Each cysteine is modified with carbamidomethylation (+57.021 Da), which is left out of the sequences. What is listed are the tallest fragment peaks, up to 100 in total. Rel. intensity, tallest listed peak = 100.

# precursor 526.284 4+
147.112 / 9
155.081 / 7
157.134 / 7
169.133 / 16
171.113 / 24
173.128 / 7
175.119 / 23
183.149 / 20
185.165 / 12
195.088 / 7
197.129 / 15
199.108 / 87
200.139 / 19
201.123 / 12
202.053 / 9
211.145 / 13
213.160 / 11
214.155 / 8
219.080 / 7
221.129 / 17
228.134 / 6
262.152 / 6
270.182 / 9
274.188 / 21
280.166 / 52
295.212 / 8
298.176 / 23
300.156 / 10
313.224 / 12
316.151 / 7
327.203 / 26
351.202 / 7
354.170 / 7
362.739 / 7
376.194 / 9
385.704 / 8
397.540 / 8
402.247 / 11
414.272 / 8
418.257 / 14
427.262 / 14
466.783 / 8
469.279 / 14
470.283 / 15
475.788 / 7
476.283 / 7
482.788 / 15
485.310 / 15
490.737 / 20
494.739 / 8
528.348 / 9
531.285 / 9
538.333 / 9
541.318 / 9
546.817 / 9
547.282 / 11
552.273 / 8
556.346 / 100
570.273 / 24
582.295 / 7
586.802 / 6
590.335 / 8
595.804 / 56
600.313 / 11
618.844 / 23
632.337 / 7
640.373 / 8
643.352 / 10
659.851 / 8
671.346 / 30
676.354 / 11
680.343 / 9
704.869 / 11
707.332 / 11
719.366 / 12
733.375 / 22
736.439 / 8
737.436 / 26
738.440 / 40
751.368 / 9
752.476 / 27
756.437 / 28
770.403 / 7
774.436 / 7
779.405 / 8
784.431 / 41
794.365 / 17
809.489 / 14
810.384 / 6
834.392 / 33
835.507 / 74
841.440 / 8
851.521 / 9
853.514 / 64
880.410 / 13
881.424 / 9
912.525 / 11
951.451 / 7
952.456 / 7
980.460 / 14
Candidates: {"RDLQSAIKPLSVSHGHNSR": "confident"}
Elemental formula: C88H148N32O28
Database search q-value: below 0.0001
Source protein: Isopenicillin N epimerase (cefD, Q1D0C8)
Protein positions: 228-246
Neutral mass: 2101.107 Da
Residues whose order the peaks leave open: R1-S5, S11-V12, G15-H16
Labelled peaks:
175.119 → y1
262.152 → y2
280.166 → internal PLS-H2O
298.176 → internal PLS
313.224 → internal AIK
354.170 → y6(2+)
376.194 → y3
397.540 → y11(3+)
490.737 → y9(2+)
547.282 → y10(2+)
570.273 → y5
582.295 → b5-H2O
586.802 → y11-H2O(2+)
595.804 → y11(2+)
600.313 → b5
643.352 → a6
659.851 → y12(2+)
671.346 → b6
707.332 → y6
756.437 → a7
784.431 → b7
794.365 → y7
912.525 → b8
980.460 → y9

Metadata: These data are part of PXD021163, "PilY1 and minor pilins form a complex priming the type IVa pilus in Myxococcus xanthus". Sample origin: Myxococcus xanthus DK 1622. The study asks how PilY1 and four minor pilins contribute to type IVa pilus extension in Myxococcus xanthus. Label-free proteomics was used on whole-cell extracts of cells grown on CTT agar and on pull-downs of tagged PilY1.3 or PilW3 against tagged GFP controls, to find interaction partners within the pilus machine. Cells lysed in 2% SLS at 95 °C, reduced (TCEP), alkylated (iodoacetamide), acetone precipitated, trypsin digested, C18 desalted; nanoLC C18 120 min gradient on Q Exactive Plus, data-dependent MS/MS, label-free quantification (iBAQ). Sample conditions: strain: DK1622 derivative. The proteins underwent trypsin digestion.